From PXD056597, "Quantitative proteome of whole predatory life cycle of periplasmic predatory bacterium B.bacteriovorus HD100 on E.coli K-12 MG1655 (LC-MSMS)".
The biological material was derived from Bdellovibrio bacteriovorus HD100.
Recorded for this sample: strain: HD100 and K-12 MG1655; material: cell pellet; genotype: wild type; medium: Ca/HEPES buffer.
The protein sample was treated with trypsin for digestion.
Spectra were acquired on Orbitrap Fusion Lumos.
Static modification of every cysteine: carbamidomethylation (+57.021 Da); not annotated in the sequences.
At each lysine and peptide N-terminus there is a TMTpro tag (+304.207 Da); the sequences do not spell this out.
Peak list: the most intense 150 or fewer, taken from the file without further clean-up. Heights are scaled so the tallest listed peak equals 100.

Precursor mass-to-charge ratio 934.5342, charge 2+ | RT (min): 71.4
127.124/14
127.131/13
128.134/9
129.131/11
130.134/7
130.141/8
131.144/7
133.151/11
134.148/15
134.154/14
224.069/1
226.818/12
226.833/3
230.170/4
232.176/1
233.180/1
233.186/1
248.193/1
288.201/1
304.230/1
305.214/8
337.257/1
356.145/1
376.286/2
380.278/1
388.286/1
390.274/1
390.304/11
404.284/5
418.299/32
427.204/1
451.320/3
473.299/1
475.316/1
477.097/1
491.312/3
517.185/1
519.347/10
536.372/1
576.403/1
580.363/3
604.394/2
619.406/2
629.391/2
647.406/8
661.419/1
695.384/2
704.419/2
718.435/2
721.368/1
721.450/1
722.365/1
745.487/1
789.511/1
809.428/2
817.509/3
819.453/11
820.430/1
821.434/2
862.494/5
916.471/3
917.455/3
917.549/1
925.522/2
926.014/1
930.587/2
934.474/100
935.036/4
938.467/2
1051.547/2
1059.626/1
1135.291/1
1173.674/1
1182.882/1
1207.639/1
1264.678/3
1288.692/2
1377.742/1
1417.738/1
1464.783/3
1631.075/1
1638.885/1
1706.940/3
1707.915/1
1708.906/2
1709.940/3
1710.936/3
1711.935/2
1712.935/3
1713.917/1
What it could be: {"VSLGGVLENDEK": "confident, 99%"}
Modifications: only the fixed ones
Elemental formula: C69[13C]14H140N16[15N]4O27
Theoretical neutral mass: 1867.0548 Da
Error: -0.5 ppm
Share of listed intensity explained: 39%
Bond coverage: 11 of 11
Source protein: Uncharacterized protein (Bd2696, Q6MJS3)
Order not fixed by the main ion series: none
Marked peaks: 134.148 (tag reporter); 134.154 (tag reporter); 127.124 (tag reporter); 127.131 (tag reporter); 129.131 (tag reporter); 133.151 (tag reporter); 128.134 (tag reporter); 130.141 (tag reporter); 305.214 (cleaved tag); 131.144 (tag reporter); 130.134 (tag reporter); 404.284 (b1); 451.320 (y1); 580.363 (y2); 817.509 (b6); 1464.783 (y11); 491.312 (b2); 1264.678 (y9); 809.428 (y4); 1051.547 (y6); 376.286 (a1); 718.435 (b5); 604.394 (b3); 695.384 (y3); 938.467 (y5); 930.587 (b7); 925.522 (prec-H2O^2); 1288.692 (b10); 1059.626 (b8); 789.511 (a6); 661.419 (b4); 1377.742 (y10); 1207.639 (y8); 1173.674 (b9); 1417.738 (b11); 576.403 (a3); 473.299 (b2-H2O)